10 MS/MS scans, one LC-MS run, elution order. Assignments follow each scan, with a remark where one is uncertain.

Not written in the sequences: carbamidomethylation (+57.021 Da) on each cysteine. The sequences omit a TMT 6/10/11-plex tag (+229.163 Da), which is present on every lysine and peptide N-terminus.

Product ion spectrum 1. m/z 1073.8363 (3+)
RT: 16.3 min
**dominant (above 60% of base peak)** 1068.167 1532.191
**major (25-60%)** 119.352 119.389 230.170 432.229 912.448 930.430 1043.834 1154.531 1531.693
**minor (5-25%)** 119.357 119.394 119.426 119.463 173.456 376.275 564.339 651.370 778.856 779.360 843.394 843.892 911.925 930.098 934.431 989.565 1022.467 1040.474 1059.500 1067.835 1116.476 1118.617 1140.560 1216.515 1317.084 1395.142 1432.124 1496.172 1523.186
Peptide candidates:
#1 SDKAEEQCQEHQELDCTSGMK and a sodium ion in place of a proton (+21.982 Da), position not fixed by the fragments (40%)
Interpreted peaks:
m/z 1068.167: precursor-NH3+++
m/z 912.448: y6
m/z 230.170: intact tag
m/z 1154.531: b15++
m/z 930.430: y19+++ isotope
m/z 432.229: b2
m/z 779.360: y11++ isotope
m/z 930.098: y19+++
m/z 778.856: y11++
m/z 1067.835: precursor-H2O+++
m/z 376.275: y1
m/z 1040.474: b13++
m/z 989.565: b5
m/z 1118.617: b6
m/z 1140.560: y8
m/z 564.339: y3
m/z 651.370: y4

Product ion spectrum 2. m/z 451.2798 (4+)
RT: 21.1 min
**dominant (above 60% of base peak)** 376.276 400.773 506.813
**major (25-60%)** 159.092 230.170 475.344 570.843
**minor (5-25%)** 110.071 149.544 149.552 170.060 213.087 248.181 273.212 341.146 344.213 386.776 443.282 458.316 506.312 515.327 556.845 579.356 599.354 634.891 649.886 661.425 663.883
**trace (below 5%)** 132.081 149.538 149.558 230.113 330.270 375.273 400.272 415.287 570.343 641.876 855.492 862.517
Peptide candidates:
#1 NVKPDQWVK at M+1 (99%)
Modified residues: only the fixed ones; Theoretical neutral mass: 1800.0866 Da; Order not shown by the fragments: P4-D5
Interpreted peaks:
m/z 376.276: y1
m/z 506.813: b5++
m/z 400.773: b3++
m/z 570.843: b6++
m/z 475.344: y2
m/z 159.092: imm(W)
m/z 230.170: intact tag
m/z 661.425: y3
m/z 344.213: b1
m/z 213.087: internal-PD
m/z 663.883: b7++
m/z 341.146: internal-PDQ
m/z 443.282: b2
m/z 458.316: y2-NH3
m/z 570.343: internal-KPD
m/z 415.287: a2

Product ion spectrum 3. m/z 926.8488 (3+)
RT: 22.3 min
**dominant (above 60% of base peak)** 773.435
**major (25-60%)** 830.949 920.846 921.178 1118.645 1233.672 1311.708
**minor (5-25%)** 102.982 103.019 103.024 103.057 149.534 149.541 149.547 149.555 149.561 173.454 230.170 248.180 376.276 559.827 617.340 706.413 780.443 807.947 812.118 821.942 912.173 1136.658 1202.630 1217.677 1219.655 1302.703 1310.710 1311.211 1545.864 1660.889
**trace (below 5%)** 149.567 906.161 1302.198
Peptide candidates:
#1 DTVTKDN[+0.9840]GIRPSSLEQMAK (90%)
Modified residues: deamidation on N7; Theoretical neutral mass: 2777.5202 Da; Error: +1.6 ppm; Order not shown by the fragments: T2-D6, G8-R10, P11-E15, Q16-A18
Interpreted peaks:
m/z 773.435: y12++
m/z 921.178: precursor-NH3+++
m/z 830.949: y13++
m/z 1233.672: b7
m/z 1118.645: b6
m/z 920.846: precursor-H2O+++
m/z 230.170: intact tag
m/z 559.827: b6++
m/z 1219.655: y9
m/z 617.340: b7++
m/z 812.118: y18+++
m/z 376.276: y1
m/z 1660.889: y13
m/z 1545.864: y12
m/z 1202.630: y9-NH3
m/z 706.413: y4
m/z 1217.677: y18++
m/z 780.443: b10++
m/z 821.942: y13-H2O++

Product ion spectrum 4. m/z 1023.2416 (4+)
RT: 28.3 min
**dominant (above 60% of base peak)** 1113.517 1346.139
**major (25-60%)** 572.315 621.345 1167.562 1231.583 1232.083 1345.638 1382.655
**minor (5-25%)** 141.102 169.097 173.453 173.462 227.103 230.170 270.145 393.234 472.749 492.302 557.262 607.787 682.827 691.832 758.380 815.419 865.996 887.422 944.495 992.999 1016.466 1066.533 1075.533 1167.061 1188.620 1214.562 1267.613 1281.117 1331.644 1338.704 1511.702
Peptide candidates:
#1 YVEPPEMIGPM[+15.9949]RPEQFSDEVEPATPEEGEPATQR at M+2 (85%)
Modified residues: oxidation on M11; Theoretical neutral mass: 4086.9030 Da; Order not shown by the fragments: P4-E6, G9-V20, P22-A23, G28-E29, P30-R34
Interpreted peaks:
m/z 1113.517: y10
m/z 621.345: b3
m/z 1382.655: y13
m/z 572.315: y5
m/z 944.495: b6
m/z 557.262: y10++
m/z 270.145: internal-PAT
m/z 758.380: y7
m/z 169.097: internal-PA
m/z 1075.533: b7
m/z 887.422: y8
m/z 1214.562: y11
m/z 492.302: b2
m/z 1016.466: y9
m/z 691.832: y13++
m/z 227.103: internal-EP
m/z 230.170: intact tag
m/z 393.234: b1
m/z 607.787: y11++
m/z 1188.620: b8
m/z 1511.702: y14
m/z 682.827: y13-H2O++
m/z 141.102: internal-PA-CO

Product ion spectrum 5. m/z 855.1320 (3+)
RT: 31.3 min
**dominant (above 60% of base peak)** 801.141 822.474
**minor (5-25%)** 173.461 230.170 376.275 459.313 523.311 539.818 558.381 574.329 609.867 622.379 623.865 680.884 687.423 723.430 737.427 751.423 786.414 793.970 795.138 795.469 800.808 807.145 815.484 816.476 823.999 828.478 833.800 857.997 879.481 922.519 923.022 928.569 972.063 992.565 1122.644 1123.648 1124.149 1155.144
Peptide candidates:
#1 AAEKGYS[+79.9663]VGGLLQEVM[+15.9949]K (98%)
Modified residues: phosphorylation on S7 and oxidation on M16; Theoretical neutral mass: 2562.3737 Da; Error: +0.2 ppm; Order not shown by the fragments: A1-Y6, S7-L11
Interpreted peaks:
m/z 822.474: precursor-H3PO4+++
m/z 833.800: precursor-CH4SO+++
m/z 230.170: intact tag
m/z 737.427: b11-H3PO4++
m/z 574.329: b7-H3PO4++
m/z 923.022: b14-H3PO4++ isotope
m/z 793.970: b12-H3PO4++
m/z 922.519: b14-H3PO4++
m/z 459.313: y2-CH4SO
m/z 623.865: b8-H3PO4++
m/z 376.275: y1
m/z 815.484: y5-CH4SO
m/z 523.311: y2
m/z 680.884: b10-H3PO4++
m/z 687.423: y4-CH4SO
m/z 857.997: b13-H3PO4++
m/z 879.481: y5
m/z 558.381: y3-CH4SO
m/z 751.423: y4
m/z 539.818: b6++
m/z 786.414: b11++
m/z 928.569: y6-CH4SO
m/z 992.565: y6
m/z 622.379: y3

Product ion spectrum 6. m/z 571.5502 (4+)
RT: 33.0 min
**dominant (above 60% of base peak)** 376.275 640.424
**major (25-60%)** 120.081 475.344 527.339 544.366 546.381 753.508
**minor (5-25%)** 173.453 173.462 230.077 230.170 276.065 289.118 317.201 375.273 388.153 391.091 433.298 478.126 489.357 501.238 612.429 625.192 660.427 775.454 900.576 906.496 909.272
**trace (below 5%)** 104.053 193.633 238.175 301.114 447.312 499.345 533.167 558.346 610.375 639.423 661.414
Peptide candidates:
#1 SPLIIFSDCDMN[+0.9840]NAVK (55%)
#2 SPLIIFSDCDMNN[+0.9840]AVK (45%)
Interpreted peaks for the first candidate:
m/z 640.424: b4
m/z 376.275: y1
m/z 527.339: b3
m/z 475.344: y2
m/z 753.508: b5
m/z 546.381: y3
m/z 120.081: imm(F)
m/z 775.454: y5
m/z 230.170: intact tag
m/z 612.429: a4
m/z 900.576: b6
m/z 906.496: y6
m/z 276.065: internal-DC
m/z 660.427: y4
m/z 317.201: b1
m/z 391.091: internal-DCD
m/z 230.077: internal-N[+0.9840]N
m/z 478.126: internal-SDCD
m/z 104.053: imm(M)
m/z 499.345: a3
m/z 238.175: y2++
m/z 301.114: internal-N[+0.9840]NA

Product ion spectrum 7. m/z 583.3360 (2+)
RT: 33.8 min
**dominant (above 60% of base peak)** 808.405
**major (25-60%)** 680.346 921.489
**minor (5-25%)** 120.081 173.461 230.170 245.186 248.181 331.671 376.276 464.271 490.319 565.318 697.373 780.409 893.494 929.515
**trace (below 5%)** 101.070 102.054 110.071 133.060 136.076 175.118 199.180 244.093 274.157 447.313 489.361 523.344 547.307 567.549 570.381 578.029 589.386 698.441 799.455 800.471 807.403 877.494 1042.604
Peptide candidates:
#1 SFTN[+0.9840]QIIL (95%)
Modified residues: deamidation on N4; Theoretical neutral mass: 1164.6593 Da; Error: -1.6 ppm; Order not shown by the fragments: S1-F2
Interpreted peaks:
m/z 808.405: b5
m/z 921.489: b6
m/z 680.346: b4
m/z 893.494: a6
m/z 230.170: intact tag
m/z 245.186: y2
m/z 565.318: b3
m/z 120.081: imm(F)
m/z 780.409: a5
m/z 464.271: b2
m/z 101.070: imm(Q)
m/z 244.093: internal-N[+0.9840]Q
m/z 547.307: b3-H2O

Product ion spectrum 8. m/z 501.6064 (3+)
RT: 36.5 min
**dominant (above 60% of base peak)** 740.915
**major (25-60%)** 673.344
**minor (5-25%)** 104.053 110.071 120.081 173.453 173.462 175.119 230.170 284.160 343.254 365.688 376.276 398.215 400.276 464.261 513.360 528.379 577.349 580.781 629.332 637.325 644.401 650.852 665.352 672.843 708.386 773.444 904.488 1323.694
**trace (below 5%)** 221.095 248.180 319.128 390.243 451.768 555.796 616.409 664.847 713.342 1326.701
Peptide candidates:
#1 LGLMEMIAFAR, carrying a sodium ion in place of a proton (+21.982 Da) at an undetermined site (90%)
Interpreted peaks:
m/z 175.119: y1
m/z 708.386: y6
m/z 513.360: b3
m/z 230.170: intact tag
m/z 120.081: imm(F)
m/z 400.276: b2
m/z 464.261: y4
m/z 104.053: imm(M)
m/z 644.401: b4
m/z 343.254: b1
m/z 580.781: y10++
m/z 577.349: y5
m/z 616.409: a4

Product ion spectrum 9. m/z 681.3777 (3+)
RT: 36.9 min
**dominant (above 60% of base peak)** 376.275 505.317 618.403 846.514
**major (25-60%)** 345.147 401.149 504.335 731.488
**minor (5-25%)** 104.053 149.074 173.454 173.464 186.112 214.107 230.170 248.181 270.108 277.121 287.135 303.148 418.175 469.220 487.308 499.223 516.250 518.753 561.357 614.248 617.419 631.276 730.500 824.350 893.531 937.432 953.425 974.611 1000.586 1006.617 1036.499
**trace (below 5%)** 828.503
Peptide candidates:
#1 M[+15.9949]DMSNIVLM[+31.9898]LIQK (55%)
#2 MDM[+15.9949]SNIVLM[+31.9898]LIQK (30%)
Interpreted peaks for the first candidate:
m/z 376.275: y1
m/z 504.335: y2
m/z 937.432: b6
m/z 824.350: b5
m/z 617.419: y3
m/z 104.053: imm(M)
m/z 230.170: intact tag
m/z 1036.499: b7
m/z 487.308: y2-NH3
m/z 1006.617: y6
m/z 730.500: y4
m/z 893.531: y5

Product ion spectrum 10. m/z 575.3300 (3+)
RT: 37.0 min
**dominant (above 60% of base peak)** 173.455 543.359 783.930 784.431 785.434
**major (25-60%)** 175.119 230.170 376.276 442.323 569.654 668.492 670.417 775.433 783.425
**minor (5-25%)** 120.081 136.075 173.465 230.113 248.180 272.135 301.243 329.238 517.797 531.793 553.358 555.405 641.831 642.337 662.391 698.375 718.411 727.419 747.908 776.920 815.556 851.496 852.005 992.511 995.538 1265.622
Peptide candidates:
#1 VIPMLQEFIINR plus a sodium ion in place of a proton (+21.982 Da), site not determined (40%)
Interpreted peaks:
m/z 175.119: y1
m/z 569.654: precursor-NH3+++
m/z 230.170: intact tag
m/z 442.323: b2
m/z 670.417: b4
m/z 120.081: imm(F)
m/z 329.238: b1
m/z 642.337: y10++ isotope
m/z 662.391: y5
m/z 698.375: y11++
m/z 641.831: y10++
m/z 301.243: a1
m/z 1265.622: y10-NH3
m/z 272.135: y2-NH3

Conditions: Sample species: Homo sapiens. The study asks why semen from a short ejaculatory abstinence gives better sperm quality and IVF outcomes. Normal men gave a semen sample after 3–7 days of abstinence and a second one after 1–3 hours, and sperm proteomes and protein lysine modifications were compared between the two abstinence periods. Conditions of this sample: material: sperm from semen; clinical group: normal. The peptides come from proteins digested with trypsin. Note that the data were acquired on Orbitrap Fusion with HCD fragmentation.